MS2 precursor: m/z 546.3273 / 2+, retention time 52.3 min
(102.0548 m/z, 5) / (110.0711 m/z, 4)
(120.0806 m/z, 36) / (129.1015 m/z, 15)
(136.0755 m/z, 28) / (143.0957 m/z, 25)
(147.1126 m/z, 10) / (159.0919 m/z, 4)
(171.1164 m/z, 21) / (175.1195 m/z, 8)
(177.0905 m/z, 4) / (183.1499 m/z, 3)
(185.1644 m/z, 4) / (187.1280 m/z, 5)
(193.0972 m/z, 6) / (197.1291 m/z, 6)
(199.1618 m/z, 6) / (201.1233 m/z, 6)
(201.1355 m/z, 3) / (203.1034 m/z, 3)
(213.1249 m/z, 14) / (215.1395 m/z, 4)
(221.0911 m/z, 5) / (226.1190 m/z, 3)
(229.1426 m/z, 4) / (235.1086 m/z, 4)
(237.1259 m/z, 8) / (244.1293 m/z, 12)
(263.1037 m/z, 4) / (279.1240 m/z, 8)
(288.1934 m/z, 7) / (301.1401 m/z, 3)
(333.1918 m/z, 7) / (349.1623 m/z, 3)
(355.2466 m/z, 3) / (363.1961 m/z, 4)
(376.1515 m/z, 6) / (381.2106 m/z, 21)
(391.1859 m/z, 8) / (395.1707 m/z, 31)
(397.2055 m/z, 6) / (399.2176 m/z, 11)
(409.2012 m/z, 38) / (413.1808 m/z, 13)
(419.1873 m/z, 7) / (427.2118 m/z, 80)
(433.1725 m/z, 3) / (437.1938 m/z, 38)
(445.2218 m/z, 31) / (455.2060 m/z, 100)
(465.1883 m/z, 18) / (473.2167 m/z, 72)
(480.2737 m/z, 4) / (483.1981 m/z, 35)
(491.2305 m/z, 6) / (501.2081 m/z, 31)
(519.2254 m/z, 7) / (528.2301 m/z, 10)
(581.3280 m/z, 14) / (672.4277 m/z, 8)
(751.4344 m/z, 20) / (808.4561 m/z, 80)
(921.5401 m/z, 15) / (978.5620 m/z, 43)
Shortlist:
  LGLGGLTVSFK, probability 99%
Mods: none
Formula: C51H86N12O14
Calculated mass: 1090.6386 Da
Error: +1.3 ppm
Order taken from the database: G5-L6, T7-V8, S9-F10
Fragment matches: 147.1126 [y_1 +K], 381.2106 [y_3 +SF], 581.3280 [y_5 +TV], 751.4344 [y_7 +GL], 808.4561 [y_8 +G], 921.5401 [y_9 +L], 978.5620 [y_10 +G], 129.1015 [y_1-18], 120.0806 [F immonium]

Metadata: Digestion protease: trypsin.